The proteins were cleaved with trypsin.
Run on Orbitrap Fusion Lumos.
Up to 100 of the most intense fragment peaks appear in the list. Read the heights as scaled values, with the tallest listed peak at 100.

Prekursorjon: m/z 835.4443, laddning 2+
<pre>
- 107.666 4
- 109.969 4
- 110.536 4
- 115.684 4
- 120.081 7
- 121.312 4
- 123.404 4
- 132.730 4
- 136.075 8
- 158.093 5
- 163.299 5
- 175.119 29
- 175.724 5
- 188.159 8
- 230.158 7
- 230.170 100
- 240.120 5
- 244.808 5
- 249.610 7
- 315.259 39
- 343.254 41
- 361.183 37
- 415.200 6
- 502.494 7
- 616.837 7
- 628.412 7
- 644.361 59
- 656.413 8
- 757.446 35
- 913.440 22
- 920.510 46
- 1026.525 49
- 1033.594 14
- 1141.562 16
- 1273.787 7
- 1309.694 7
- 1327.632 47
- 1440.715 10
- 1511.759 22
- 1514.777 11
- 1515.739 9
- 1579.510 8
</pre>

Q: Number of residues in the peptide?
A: A total of 11 residues.

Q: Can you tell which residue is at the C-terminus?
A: Arginine [R].

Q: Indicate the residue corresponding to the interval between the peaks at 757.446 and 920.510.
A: The residue matching the gap of 163.064 is tyrosine (Y), residue mass 163.063.

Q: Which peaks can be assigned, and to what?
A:
  175.119 y1
  361.183 y3
  913.440 y7
  1026.525 y8
  1141.562 y9
  1327.632 y10
  343.254 b1
  644.361 b3
  757.446 b4
  920.510 b5
  1033.594 b6
  1309.694 b8
  158.093 y1-NH3
  315.259 a1
  415.200 internal WDI
  120.081 imm. F
  136.075 imm. Y
  230.170 cleaved tag

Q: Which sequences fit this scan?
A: (tmt)-IWDIYIFEGER
Estimated confidence: 0.99